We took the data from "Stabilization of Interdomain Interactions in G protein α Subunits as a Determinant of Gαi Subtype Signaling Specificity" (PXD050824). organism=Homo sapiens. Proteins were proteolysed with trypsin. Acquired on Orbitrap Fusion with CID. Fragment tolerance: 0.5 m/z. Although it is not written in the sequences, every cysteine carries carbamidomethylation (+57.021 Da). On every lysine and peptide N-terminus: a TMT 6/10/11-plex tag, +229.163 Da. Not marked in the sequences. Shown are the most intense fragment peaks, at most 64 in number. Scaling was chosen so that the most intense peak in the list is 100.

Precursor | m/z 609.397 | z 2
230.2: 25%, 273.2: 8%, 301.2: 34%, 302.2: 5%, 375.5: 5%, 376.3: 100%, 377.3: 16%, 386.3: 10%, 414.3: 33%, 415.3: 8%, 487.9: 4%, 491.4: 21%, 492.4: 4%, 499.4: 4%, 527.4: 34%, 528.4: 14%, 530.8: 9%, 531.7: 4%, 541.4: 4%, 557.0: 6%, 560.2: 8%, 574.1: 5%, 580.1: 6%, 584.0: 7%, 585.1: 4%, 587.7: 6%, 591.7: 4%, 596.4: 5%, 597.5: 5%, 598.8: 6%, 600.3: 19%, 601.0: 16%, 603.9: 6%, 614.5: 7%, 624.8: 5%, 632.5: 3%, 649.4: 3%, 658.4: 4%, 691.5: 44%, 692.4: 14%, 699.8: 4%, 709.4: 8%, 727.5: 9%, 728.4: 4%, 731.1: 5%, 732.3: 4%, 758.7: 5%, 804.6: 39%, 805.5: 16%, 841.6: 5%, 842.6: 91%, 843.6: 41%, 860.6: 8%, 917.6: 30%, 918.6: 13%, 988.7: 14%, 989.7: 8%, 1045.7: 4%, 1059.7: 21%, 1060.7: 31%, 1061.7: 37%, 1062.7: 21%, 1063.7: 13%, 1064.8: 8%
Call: AILSLDK (99%)
PTMs: only the fixed ones | Formula: C50[13C]8H102N10[15N]2O15 | Monoisotopic mass: 1216.7797 Da | Bonds covered: 6 of 6 | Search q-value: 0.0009 | Protein: Solute carrier family 23 member 2 (SLC23A2, Q9UGH3) | Protein's organism: Homo sapiens | Measured neutral mass: 1216.779 Da | Residues whose order the peaks leave open: none
Peak annotations: a1 (273.2), b1 (301.2), y1 (376.3), y1 13C (377.3), a2 (386.3), b2 (414.3), b2 13C (415.3), y2 (491.4), y2 13C (492.4), a3 (499.4), b3 (527.4), b3 13C (528.4), b4-H2O (596.4), precursor-H2O^2+ (600.3), b4 (614.5), y4 (691.5), y4 13C (692.4), b5-H2O (709.4), b5 (727.5), b5 13C (728.4), y5 (804.6), y5 13C (805.5), b6 (842.6), b6 13C (843.6), y6 (917.6), y6 13C (918.6)